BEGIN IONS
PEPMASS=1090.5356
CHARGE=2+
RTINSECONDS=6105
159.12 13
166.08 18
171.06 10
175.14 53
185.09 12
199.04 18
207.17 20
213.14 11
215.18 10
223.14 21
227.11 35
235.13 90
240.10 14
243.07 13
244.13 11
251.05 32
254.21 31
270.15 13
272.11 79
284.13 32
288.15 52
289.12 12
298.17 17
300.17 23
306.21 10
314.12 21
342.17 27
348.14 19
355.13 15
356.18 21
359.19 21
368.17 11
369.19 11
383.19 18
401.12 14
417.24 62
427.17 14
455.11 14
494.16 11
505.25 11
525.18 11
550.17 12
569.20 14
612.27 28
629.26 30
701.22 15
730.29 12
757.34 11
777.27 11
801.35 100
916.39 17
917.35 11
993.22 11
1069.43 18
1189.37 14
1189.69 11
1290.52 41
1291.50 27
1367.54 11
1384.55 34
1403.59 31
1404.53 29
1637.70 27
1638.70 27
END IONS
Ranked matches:
- TGLEAAPHLTC[Carbamidomethyl]IDATPDELR (0.99)
Mods: carbamidomethylation on C11
Intensity explained: 51%
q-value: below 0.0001
Species: Escherichia coli
Measured neutral mass: 2179.057 Da
Labelled peaks: 175.14 y(1) +R, 288.15 y(2) +L, 417.24 y(3) +E, 629.26 y(5) +PD, 730.29 y(6) +T, 801.35 y(7) +A, 916.39 y(8) +D, 1189.37 y(10) +C[Carbamidomethyl]I, 1290.52 y(11) +T, 1403.59 y(12) +L, 1637.70 y(14) +PH, 159.12 b(2) +TG, 272.11 b(3) +L, 401.12 b(4) +E, 777.27 b(8), 270.15 y(2)-H2O, 254.21 b(3)-H2O, 383.19 b(4)-H2O, 455.11 b(5)-NH3, 525.18 b(6)-H2O, 612.27 a(7) or y(5)-NH3, 917.35 y(8) isotope, 1291.50 y(11) isotope, 1404.53 y(12) isotope, 1638.70 y(14) isotope

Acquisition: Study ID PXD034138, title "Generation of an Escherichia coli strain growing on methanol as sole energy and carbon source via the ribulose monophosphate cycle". The material is from Escherichia coli. Conditions of this sample: material: cells. Digestion: trypsin. The instrument used was Orbitrap Fusion Lumos. Low-resolution MS/MS; allow 0.5 m/z on fragment masses.